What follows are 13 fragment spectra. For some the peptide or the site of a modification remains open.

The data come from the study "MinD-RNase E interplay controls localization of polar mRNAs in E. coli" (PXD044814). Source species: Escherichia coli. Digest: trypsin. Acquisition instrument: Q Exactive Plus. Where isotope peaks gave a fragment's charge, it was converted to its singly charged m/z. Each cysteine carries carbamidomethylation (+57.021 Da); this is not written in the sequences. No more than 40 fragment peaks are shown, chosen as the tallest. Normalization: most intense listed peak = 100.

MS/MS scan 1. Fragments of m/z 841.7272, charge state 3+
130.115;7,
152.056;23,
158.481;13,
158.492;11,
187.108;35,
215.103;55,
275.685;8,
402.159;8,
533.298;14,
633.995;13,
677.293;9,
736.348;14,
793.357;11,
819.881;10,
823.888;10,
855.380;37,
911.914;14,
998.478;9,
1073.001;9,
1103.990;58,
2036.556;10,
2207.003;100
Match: DVTPDATLAVADREM[+15.9949]PGFGEQMR via the M+1 peak
Confidence in the match: 55%
Also possible: DVTPDATLAVADREMPGFGEQM[+15.9949]R via the M+1 peak, 30%
Protein match: Molybdopterin adenylyltransferase (mog, P0AF04) | Taxon: Escherichia coli
Peak annotations, taking the likeliest candidate: 187.11 [a2] | 215.10 [b2] | 677.29 [y11 2+] | 819.88 [y14 2+] | 855.38 [y15 2+] | 911.91 [y16 2+] | 1103.99 [y20 2+] | 2207.00 [y20]

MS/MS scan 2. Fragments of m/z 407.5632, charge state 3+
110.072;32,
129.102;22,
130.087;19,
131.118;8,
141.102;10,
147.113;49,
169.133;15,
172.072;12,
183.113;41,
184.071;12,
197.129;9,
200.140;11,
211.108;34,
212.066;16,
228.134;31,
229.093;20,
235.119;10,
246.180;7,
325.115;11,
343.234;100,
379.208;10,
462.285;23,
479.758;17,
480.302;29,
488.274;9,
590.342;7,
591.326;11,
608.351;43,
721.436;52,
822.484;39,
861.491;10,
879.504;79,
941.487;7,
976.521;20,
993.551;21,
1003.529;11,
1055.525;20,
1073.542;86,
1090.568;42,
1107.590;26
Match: LNNGTLQHPVK
Confidence in the match: 99%
Intensity explained: 73% | Protein match: Small ribosomal subunit protein uS5 (rpsE, P0A7W3) | Taxon: Escherichia coli | Peptide ends: one end was not made by the enzyme | Residues whose order the peaks leave open: Q7-H8
Peak annotations: 110.07 [imm H] | 129.10 [y1-H2O] | 130.09 [y1-NH3] | 147.11 [y1] | 169.13 [internal PV-CO] | 172.07 [internal NG] | 197.13 [internal PV] | 200.14 [a2] | 211.11 [b2-NH3] | 228.13 [b2] | 229.09 [internal NN] | 235.12 [internal HP] | 246.18 [y2] | 343.23 [y3] | 379.21 [internal LQH] | 462.29 [y4-H2O] | 488.27 [y9-H2O 2+] | 591.33 [y5-NH3] | 608.35 [y5] | 721.44 [y6] | 822.48 [y7] | 861.49 [y8-H2O] | 879.50 [y8] | 976.52 [y9-NH3] | 993.55 [y9] | 1090.57 [y10-NH3] | 1107.59 [y10]

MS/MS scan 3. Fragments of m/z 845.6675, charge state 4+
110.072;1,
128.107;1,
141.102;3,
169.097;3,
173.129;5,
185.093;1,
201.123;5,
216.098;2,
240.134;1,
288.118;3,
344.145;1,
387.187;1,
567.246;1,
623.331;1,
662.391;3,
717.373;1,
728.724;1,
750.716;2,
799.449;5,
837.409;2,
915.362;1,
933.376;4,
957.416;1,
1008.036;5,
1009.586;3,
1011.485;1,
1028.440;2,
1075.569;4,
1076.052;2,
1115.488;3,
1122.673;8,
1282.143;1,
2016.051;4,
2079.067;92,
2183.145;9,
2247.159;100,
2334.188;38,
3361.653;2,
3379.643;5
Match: VTGETNTDDLSPAPDAW[+31.9898]SRPDIPLHALAM[+15.9949]LK
Confidence in the match: 35%
Peak annotations: 110.07 [imm H] | 141.10 [internal PA-CO] | 169.10 [internal PA] | 173.13 [a2] | 185.09 [internal SP] | 201.12 [b2] | 216.10 [internal TN] | 240.13 [b3-H2O] | 288.12 [internal TGE] | 344.15 [internal DDL] | 387.19 [b4] | 662.39 [y6] | 717.37 [y19 3+] | 799.45 [y7] | 915.36 [b9-H2O] | 933.38 [b9] | 1009.59 [y9] | 1115.49 [b11-H2O] | 1122.67 [y10] | 2079.07 [y18] | 2247.16 [y20] | 2334.19 [y21] | 3379.64 [parent]

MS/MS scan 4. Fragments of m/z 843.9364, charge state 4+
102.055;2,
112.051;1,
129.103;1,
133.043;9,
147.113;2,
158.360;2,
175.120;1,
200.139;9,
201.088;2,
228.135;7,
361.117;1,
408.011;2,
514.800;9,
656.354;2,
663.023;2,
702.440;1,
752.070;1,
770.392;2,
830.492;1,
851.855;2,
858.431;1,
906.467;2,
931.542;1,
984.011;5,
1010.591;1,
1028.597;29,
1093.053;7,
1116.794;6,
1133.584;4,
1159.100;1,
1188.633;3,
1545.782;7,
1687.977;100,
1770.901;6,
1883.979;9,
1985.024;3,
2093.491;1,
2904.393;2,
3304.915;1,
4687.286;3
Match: NLSLGFSHPVDHQLPAGITAECPTQTEIVLK
Confidence in the match: 90%
Intensity explained: 46% | Protein match: Large ribosomal subunit protein uL6 (rplF, P0AG57) | Taxon: Escherichia coli | Peptide ends: one end was not made by the enzyme | Residues whose order the peaks leave open: N1-L2, S3-L14, P15-G17, A20-E21, T26-L30
Peak annotations: 102.06 [imm E] | 129.10 [y1-H2O] | 133.04 [imm C(cam)] | 147.11 [y1] | 200.14 [a2] | 201.09 [internal AE] | 228.14 [b2] | 361.12 [internal AEC] | 514.80 [y9 2+] | 702.44 [y6] | 830.49 [y7] | 931.54 [y8] | 984.01 [b19-H2O 2+] | 1010.59 [y9-H2O] | 1028.60 [y9] | 1093.05 [b21 2+] | 1188.63 [y10] | 1545.78 [b14] | 1770.90 [b17] | 1883.98 [b18] | 1985.02 [b19]

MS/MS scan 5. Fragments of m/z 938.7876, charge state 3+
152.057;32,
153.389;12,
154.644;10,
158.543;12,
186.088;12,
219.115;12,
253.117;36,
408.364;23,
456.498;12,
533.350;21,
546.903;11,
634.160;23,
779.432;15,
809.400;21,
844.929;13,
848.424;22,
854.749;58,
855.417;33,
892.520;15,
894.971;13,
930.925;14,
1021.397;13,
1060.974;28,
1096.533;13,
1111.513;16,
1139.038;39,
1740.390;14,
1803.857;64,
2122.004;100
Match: YLNLSGKDGNRDNAVADGPYVGVNASF via the M+1 peak
Confidence in the match: 60%
Peak annotations: 253.12 [y2] | 809.40 [b15 2+] | 844.93 [b16 2+] | 1139.04 [b22 2+] | 1803.86 [b17]

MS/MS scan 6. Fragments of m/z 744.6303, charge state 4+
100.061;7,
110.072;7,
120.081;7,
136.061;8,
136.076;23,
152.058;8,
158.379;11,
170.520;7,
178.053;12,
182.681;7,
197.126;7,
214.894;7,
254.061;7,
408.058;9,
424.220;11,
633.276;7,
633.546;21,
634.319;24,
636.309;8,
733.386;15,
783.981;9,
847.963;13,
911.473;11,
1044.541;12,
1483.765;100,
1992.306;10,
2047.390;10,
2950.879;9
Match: LAQEKRPDLM[+15.9949]IDGPLQYDAAVMADVAK via the M+1 peak
Confidence in the match: 60%
Peak annotations: 136.08 [imm Y] | 424.22 [b4-H2O] | 634.32 [y6] | 733.39 [y7] | 911.47 [b16 2+] | 1483.77 [b13]

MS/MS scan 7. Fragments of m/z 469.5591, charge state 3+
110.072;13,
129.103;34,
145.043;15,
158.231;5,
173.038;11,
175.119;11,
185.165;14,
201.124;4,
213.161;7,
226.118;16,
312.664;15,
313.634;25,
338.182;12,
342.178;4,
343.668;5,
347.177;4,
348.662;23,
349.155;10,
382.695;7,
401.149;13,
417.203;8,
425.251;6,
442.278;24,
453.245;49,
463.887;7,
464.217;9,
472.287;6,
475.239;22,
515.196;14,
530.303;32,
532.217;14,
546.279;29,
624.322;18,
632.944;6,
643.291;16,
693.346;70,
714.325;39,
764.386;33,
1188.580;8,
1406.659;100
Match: M[+15.9949]AE[-18.0106]ANKAFAHYR
Confidence in the match: 85%
Intensity explained: 61% | Protein match: Small ribosomal subunit protein uS7 (rpsG, P66607) | Taxon: Escherichia coli | Residues whose order the peaks leave open: M1-A2, E3-A4
Peak annotations: 110.07 [imm H] | 175.12 [y1] | 313.63 [b6-NH3 2+] | 338.18 [y2] | 347.18 [y5 2+] | 348.66 [b7-H2O 2+] | 349.16 [b7-NH3 2+] | 382.70 [y6 2+] | 401.15 [b4] | 463.89 [parent-NH3 3+] | 464.22 [parent-NH3 3+ isotope] | 475.24 [y3] | 515.20 [b5] | 546.28 [y4] | 643.29 [b6] | 693.35 [y5] | 714.33 [b7] | 764.39 [y6] | 1188.58 [y10] | 1406.66 [parent]

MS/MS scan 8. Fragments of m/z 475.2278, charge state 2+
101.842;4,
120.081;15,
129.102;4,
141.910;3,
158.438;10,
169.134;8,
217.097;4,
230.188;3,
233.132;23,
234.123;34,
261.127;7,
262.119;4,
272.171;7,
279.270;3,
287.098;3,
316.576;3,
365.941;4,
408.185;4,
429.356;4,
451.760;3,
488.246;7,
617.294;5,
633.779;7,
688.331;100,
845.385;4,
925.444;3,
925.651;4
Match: M[+15.9949]LAESEPR via the M+1 peak
Confidence in the match: 98%
Intensity explained: 53% | Protein match: tRNA uridine(34) hydroxylase (trhO, Q8X8P2) | Taxon: Escherichia coli | Residues whose order the peaks leave open: M1-L2, S5-E6, P7-R8
Peak annotations: 233.13 [a2] | 261.13 [b2] | 272.17 [y2] | 488.25 [y4] | 617.29 [y5] | 688.33 [y6]

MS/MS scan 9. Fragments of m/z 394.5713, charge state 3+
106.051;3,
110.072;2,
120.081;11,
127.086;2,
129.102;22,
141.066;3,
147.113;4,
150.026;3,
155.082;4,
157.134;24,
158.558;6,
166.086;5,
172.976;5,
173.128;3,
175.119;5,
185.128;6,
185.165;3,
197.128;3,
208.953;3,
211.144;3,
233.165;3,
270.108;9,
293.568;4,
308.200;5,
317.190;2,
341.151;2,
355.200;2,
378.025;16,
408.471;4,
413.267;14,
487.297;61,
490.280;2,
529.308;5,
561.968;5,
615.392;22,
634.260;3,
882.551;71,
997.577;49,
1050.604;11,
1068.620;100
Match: IADGPLKGLAAR
Confidence in the match: 99%
Intensity explained: 76% | Protein match: Thiol peroxidase (tpx, P0A864) | Taxon: Escherichia coli | Peptide ends: one end was not made by the enzyme | Residues whose order the peaks leave open: P5-L6, G8-L9
Peak annotations: 127.09 [internal GP-CO] | 155.08 [internal GP] | 157.13 [a2] | 175.12 [y1] | 185.13 [b2] | 211.14 [internal PL] | 270.11 [internal DGP] | 308.20 [y6 2+] | 317.19 [y3] | 413.27 [y8 2+] | 487.30 [y5] | 615.39 [y6] | 882.55 [y9] | 997.58 [y10] | 1050.60 [y11-H2O] | 1068.62 [y11]

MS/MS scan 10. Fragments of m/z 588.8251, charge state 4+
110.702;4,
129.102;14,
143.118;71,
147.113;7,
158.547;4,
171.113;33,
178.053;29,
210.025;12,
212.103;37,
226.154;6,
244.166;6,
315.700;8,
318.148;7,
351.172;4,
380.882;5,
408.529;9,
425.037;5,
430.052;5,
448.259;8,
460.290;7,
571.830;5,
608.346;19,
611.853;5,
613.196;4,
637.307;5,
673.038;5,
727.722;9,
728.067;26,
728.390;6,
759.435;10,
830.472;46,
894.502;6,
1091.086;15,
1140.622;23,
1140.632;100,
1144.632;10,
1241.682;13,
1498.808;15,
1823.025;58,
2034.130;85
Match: GLM[+15.9949]PNPKVGTVTPNVAEAVKNAK via the M+1 peak
Confidence in the match: 99%
Intensity explained: 76% | Protein match: Large ribosomal subunit protein uL1 (rplA, P0A7L2) | Taxon: Escherichia coli | Residues whose order the peaks leave open: G1-L2, P4-N5, P6-V8, G9-V11, P13-V15, A18-V19, K20-A22
Peak annotations: 129.10 [y1-H2O] | 143.12 [a2] | 147.11 [y1] | 171.11 [b2] | 212.10 [internal PN] | 226.15 [internal PK] | 315.70 [y6 2+] | 318.15 [b3] | 380.88 [y11 3+] | 460.29 [y4] | 608.35 [y18 3+] | 727.72 [y21 3+] | 759.44 [y7] | 830.47 [y8] | 1091.09 [y21 2+] | 1140.63 [y11] | 1241.68 [y12] | 1498.81 [y15] | 1823.03 [y18] | 2034.13 [y20]

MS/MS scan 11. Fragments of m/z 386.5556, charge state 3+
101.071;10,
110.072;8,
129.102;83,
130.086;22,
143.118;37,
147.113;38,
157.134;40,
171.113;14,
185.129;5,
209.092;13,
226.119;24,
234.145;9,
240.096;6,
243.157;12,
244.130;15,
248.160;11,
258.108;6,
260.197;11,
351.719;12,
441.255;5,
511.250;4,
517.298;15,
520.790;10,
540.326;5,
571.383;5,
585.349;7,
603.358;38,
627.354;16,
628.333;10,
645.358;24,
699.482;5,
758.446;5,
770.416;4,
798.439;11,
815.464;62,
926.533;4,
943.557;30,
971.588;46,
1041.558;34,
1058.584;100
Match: VDKGIQEQLK
Confidence in the match: 99%
Intensity explained: 69% | Protein match: Elongation factor G (fusA, P0A6N0) | Taxon: Escherichia coli | Peptide ends: one end was not made by the enzyme | Residues whose order the peaks leave open: none
Peak annotations: 101.07 [imm Q] | 129.10 [y1-H2O] | 130.09 [y1-NH3] | 143.12 [internal GI-CO] | 147.11 [y1] | 171.11 [internal GI] | 244.13 [internal DK] | 258.11 [internal QE] | 260.20 [y2] | 517.30 [y4] | 520.79 [y9-H2O 2+] | 627.35 [y5-H2O] | 628.33 [y5-NH3] | 645.36 [y5] | 758.45 [y6] | 770.42 [b7] | 798.44 [y7-NH3] | 815.46 [y7] | 926.53 [y8-NH3] | 943.56 [y8] | 1041.56 [y9-NH3] | 1058.58 [y9]

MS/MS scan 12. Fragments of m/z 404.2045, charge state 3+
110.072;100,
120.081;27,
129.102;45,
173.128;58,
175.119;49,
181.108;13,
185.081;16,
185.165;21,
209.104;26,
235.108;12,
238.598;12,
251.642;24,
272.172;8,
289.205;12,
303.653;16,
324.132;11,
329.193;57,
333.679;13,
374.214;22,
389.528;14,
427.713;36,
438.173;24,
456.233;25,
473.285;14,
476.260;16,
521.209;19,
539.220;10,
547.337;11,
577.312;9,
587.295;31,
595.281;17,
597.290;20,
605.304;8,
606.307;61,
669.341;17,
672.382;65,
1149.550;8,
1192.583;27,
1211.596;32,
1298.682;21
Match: HADNTLT[-18.0106]FGPR
Confidence in the match: 55%
Peak annotations: 110.07 [imm H] | 120.08 [imm F] | 175.12 [y1] | 181.11 [a2] | 209.10 [b2] | 272.17 [y2] | 324.13 [b3] | 329.19 [y3] | 438.17 [b4] | 476.26 [y4] | 521.21 [b5-H2O] | 539.22 [b5] | 672.38 [y6]

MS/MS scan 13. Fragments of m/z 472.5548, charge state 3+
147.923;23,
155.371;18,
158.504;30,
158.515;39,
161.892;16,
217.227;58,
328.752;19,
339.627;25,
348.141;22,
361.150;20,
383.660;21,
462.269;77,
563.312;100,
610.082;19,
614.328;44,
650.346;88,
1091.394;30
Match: ADHEQNASTSTVR
Confidence in the match: 90%
Intensity explained: 51% | Protein match: Citrate synthase (gltA, P0ABH7) | Taxon: Escherichia coli | Peptide ends: one end was not made by the enzyme | Residues whose order the peaks leave open: A1-N6, S10-R13
Peak annotations: 339.63 [b6-NH3 2+] | 348.14 [b6 2+] | 383.66 [b7 2+] | 462.27 [y4] | 563.31 [y5] | 650.35 [y6]